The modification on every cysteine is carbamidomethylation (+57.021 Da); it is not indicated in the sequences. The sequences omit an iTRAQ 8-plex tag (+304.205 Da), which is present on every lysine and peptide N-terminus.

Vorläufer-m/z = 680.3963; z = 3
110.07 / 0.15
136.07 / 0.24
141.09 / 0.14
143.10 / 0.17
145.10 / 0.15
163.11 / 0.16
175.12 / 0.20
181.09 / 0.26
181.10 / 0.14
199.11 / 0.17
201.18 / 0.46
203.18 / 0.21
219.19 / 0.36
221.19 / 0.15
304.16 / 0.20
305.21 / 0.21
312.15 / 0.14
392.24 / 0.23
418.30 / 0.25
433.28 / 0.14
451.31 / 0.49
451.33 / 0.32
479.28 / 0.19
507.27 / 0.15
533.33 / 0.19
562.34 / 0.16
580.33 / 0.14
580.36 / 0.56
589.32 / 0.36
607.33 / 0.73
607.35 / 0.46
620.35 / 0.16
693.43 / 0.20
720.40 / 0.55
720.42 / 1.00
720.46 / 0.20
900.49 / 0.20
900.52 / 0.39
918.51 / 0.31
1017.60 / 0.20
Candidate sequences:
* SSQLPTVLDTLEK (99%)
PTMs: only the fixed ones | Chemical formula: C76[13C]14H155N21[15N]2O29 | Monoisotopic mass: 2038.1771 Da | Error: -4.9 ppm | Neutral mass: 2038.167 Da | Order not shown by the fragments: P5-T6, L8-L11
Identified fragments:
110.07 / 0.15 "unassigned"
136.07 / 0.24 "unassigned"
141.09 / 0.14 "unassigned"
143.10 / 0.17 "unassigned"
145.10 / 0.15 "unassigned"
163.11 / 0.16 "unassigned"
175.12 / 0.20 "unassigned"
181.09 / 0.26 "internal PT-H2O"
181.10 / 0.14 "unassigned"
199.11 / 0.17 "internal PT"
201.18 / 0.46 "unassigned"
203.18 / 0.21 "unassigned"
219.19 / 0.36 "unassigned"
221.19 / 0.15 "unassigned"
304.16 / 0.20 "unassigned"
305.21 / 0.21 "cleaved tag"
312.15 / 0.14 "unassigned"
392.24 / 0.23 "b1"
418.30 / 0.25 "unassigned"
433.28 / 0.14 "unassigned"
451.31 / 0.49 "y1"
451.33 / 0.32 "unassigned"
479.28 / 0.19 "b2"
507.27 / 0.15 "unassigned"
533.33 / 0.19 "unassigned"
562.34 / 0.16 "unassigned"
580.33 / 0.14 "unassigned"
580.36 / 0.56 "y2"
589.32 / 0.36 "b3-H2O"
607.33 / 0.73 "b3"
607.35 / 0.46 "unassigned"
620.35 / 0.16 "unassigned"
693.43 / 0.20 "unassigned"
720.40 / 0.55 "unassigned"
720.42 / 1.00 "b4"
720.46 / 0.20 "unassigned"
900.49 / 0.20 "unassigned"
900.52 / 0.39 "b6-H2O"
918.51 / 0.31 "b6"
1017.60 / 0.20 "b7"

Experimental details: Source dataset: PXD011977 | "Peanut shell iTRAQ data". Source species: Arachis hypogaea. Sample conditions: run type: fraction series; material: shell; extract: high-pH reversed-phase peptide fraction; itraq channels: mixed treatment conditions. For digestion, trypsin was used. The spectra were recorded on TripleTOF 5600.